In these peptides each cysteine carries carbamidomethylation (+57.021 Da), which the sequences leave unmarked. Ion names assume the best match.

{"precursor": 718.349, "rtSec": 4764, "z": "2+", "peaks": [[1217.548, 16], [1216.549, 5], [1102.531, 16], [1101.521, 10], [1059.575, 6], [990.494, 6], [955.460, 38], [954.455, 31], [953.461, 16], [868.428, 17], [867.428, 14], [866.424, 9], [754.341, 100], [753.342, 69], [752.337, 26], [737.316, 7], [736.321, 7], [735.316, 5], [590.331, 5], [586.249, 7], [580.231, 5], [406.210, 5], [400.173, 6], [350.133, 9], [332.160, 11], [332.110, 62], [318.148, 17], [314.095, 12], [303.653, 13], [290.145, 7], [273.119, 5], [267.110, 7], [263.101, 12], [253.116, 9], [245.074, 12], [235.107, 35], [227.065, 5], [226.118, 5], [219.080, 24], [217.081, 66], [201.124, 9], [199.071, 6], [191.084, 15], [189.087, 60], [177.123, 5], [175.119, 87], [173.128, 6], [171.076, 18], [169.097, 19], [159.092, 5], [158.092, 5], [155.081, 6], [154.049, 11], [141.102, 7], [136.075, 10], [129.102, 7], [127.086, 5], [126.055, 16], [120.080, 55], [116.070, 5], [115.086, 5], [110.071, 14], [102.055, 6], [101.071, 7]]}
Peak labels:
m/z 406.210: y3 +MQK
m/z 590.331: y5 +AL
m/z 990.494: y9
m/z 219.080: b2 +M(ox)A
m/z 318.148: b3 +V
m/z 129.102: y1-H2O
m/z 1101.521: y10-NH3
m/z 155.081: b2-CH4SO
m/z 191.084: a2
m/z 101.071: imm. Q
Leading candidate: M(ox)AVQDAVDALMQK (confidence 90%)
Modifications: oxidation on M1 | Chemical formula: C59H102N16O21S2 | Calculated mass: 1434.6847 Da | Matched intensity: 9% | Bonds covered: 5 of 12 | From protein: Ran GTPase-activating protein 1 (RANGAP1, P46060) | Residues: 488-500 | Organism: Homo sapiens | Stretches of unproven order: M1-A2, D5-D8, A9-L10, M11-K13

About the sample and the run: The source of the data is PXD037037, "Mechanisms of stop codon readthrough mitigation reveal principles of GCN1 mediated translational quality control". The study's record names Caenorhabditis elegans and Homo sapiens. Proteolytic enzyme: trypsin. Data were collected with HCD fragmentation on Q Exactive HF.